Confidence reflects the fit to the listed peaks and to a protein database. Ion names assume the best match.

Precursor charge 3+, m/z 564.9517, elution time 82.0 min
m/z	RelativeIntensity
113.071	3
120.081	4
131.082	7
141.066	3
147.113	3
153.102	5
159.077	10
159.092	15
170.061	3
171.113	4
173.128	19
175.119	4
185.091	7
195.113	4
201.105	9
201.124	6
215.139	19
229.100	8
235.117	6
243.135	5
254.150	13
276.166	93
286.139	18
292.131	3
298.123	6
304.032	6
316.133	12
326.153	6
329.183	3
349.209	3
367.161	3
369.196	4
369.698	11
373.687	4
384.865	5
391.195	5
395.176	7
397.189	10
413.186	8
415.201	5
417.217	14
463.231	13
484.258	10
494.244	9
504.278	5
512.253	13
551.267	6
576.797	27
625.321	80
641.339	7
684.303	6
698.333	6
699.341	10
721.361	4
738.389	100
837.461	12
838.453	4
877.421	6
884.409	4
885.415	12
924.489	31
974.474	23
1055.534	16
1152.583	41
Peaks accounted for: 738.389 = y6; 276.166 = y2; 625.321 = y11++; 1152.583 = y10; 924.489 = y8; 576.797 = y10++; 173.128 = int. SI-CO; 286.139 = int. IGD; 1055.534 = y9; 463.231 = int. PHLD; 254.150 = b3-H2O; 512.253 = int. PPMSV; 316.133 = int. PMS; 837.461 = y7; 369.698 = y6++; 159.077 = b2; 201.105 = int. PM-CO; 413.186 = int. PPMS; 229.100 = int. PM; 131.082 = a2; 641.339 = y5; 298.123 = int. PMS-H2O; 326.153 = int. PPM; 235.117 = int. PH; 201.124 = int. SI; 504.278 = y4; 391.195 = y3; 415.201 = int. PMSV; 171.113 = int. IG; 175.119 = y1; 195.113 = int. PP; 721.361 = y6-NH3; 141.066 = b2-H2O; 329.183 = b4; 367.161 = int. GDPP
Proposed peptide: ASIGDPPMSVPHLDTR - firm, 99%
Mods: none; Molecular formula: C72H117N21O24S; Mass error: +1.9 ppm; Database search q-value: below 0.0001; Observed mass: 1691.833 Da; Order not fixed by the main ion series: A1-S2, I3-G4

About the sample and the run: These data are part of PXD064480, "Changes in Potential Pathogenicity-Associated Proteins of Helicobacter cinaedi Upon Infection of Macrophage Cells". Organism of origin: Helicobacter cinaedi CCUG 18818 = ATCC BAA-847. Conditions of this sample: strain: ATCC BAA-847. Proteolysis was carried out with trypsin. Source instrument: Q Exactive HF.